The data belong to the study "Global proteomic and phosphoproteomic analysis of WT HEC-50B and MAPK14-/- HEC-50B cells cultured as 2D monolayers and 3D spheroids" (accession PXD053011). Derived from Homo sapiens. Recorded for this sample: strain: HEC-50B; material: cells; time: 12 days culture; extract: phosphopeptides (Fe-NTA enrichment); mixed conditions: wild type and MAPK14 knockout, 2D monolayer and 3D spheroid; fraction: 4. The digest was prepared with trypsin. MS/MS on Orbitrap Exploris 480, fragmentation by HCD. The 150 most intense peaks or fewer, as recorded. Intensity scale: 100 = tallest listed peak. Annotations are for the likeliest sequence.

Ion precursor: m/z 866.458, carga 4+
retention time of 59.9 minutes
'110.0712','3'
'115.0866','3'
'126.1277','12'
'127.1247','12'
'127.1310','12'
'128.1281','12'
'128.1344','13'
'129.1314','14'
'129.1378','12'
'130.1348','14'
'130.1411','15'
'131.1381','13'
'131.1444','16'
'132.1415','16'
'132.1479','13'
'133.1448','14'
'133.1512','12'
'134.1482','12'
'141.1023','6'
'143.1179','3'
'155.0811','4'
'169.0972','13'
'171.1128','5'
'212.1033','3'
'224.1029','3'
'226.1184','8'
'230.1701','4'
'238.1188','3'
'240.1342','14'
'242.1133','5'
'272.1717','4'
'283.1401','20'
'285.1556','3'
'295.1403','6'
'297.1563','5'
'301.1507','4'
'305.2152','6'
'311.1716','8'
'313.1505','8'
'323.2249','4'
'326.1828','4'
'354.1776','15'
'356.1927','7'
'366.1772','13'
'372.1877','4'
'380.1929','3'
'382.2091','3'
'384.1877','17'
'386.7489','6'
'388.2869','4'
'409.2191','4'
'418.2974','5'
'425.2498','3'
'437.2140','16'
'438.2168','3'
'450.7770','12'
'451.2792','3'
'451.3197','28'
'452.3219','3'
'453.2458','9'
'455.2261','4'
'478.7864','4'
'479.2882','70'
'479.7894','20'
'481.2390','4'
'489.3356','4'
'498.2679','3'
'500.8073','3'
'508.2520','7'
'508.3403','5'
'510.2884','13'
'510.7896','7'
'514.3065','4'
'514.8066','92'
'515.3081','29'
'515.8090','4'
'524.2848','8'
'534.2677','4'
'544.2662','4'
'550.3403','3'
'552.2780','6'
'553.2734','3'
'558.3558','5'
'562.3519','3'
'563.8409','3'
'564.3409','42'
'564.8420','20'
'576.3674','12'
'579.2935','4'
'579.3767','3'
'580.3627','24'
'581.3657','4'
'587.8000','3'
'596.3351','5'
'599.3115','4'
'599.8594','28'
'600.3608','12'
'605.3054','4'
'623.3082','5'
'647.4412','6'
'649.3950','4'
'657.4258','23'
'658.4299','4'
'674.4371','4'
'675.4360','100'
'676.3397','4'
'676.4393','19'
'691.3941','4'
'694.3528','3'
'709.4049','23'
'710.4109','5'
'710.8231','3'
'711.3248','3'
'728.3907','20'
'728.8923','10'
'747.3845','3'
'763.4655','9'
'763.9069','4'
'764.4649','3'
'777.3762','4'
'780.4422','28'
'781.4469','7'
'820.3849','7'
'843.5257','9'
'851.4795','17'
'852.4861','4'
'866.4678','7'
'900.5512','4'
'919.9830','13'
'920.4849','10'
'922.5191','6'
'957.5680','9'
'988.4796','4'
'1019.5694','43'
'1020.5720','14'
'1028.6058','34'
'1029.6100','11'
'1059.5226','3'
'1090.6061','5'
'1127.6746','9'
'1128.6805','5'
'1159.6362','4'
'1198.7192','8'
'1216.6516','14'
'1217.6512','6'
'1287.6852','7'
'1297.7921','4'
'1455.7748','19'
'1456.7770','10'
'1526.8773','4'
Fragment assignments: 451.3197 (y1); 580.3627 (y2); 709.4049 (y3); 780.4422 (y4); 851.4795 (y5); 922.5191 (y6); 1019.5694 (y7); 510.2884 (y7^2); 1090.6061 (y8); 777.3762 (y13^2); 418.2974 (b1); 489.3356 (b2); 576.3674 (b3); 675.4360 (b4); 843.5257 (b6); 900.5512 (b7); 957.5680 (b8); 1028.6058 (b9); 1127.6746 (b10); 1198.7192 (b11); 1526.8773 (b15); 562.3519 (y2-H2O); 691.3941 (y3-H2O); 382.2091 (y4-NH3^2); 453.2458 (y6-NH3^2); 1159.6362 (y9-H3PO4); 1216.6516 (y10-H3PO4); 1287.6852 (y11-H3PO4); 1455.7748 (y13-H3PO4); 728.3907 (y13-H3PO4^2); 763.9069 (y14-H3PO4^2); 919.9830 (y18-H3PO4^2); 558.3558 (b3-H2O); 657.4258 (b4-H2O); 647.4412 (a4); 141.1023 (PA-CO internal); 143.1179 (AV-CO internal); 155.0811 (PG internal); 169.0972 (PA internal); 171.1128 (AV internal); 224.1029 (PGS-H2O internal); 226.1184 (PAG internal); 240.1342 (AAP internal); 242.1133 (PGS internal); 283.1401 (PAGG internal); 285.1556 (GGAV internal); 297.1563 (AAPG internal); 311.1716 (AAPA internal); 313.1505 (APGS internal); 354.1776 (PAGGA internal); 384.1877 (PGSAA internal); 481.2390 (PGSAAP internal); 305.2152 (intact tag); 126.1277 (tag reporter); 127.1247 (tag reporter); 127.1310 (tag reporter); 128.1281 (tag reporter); 128.1344 (tag reporter); 129.1314 (tag reporter); 129.1378 (tag reporter); 130.1348 (tag reporter); 130.1411 (tag reporter); 131.1381 (tag reporter); 131.1444 (tag reporter); 132.1415 (tag reporter); 132.1479 (tag reporter); 133.1448 (tag reporter); 133.1512 (tag reporter); 134.1482 (tag reporter); 452.3219 (y1 M+1); 510.7896 (y7^2 M+1); 581.3657 (y2 M+1); 658.4299 (b4-H2O M+1); 676.4393 (b4 M+1); 710.4109 (y3 M+1); 728.8923 (y13-H3PO4^2 M+1); 781.4469 (y4 M+1); 852.4861 (y5 M+1); 920.4849 (y18-H3PO4^2 M+1); 1020.5720 (y7 M+1); 1029.6100 (b9 M+1); 1128.6805 (b10 M+1); 1217.6512 (y10-H3PO4 M+1); 1456.7770 (y13-H3PO4 M+1)
Likeliest peptide: [TMTpro]-LASVPAGGAVAVSAAPGSAAPAAGS[Phospho]APAAAEEK[TMTpro] [0.99]
PTMs: a TMTpro tag on the N-terminus, phosphorylation on S25 and a TMTpro tag on K33
Elemental formula: C135[13C]14H247N36[15N]4O51P
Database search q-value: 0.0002
Protein's organism: Homo sapiens
Observed mass: 3461.803 Da
Stretches of unproven order: P5-A6, V12-A15, P16-A20, P21-S25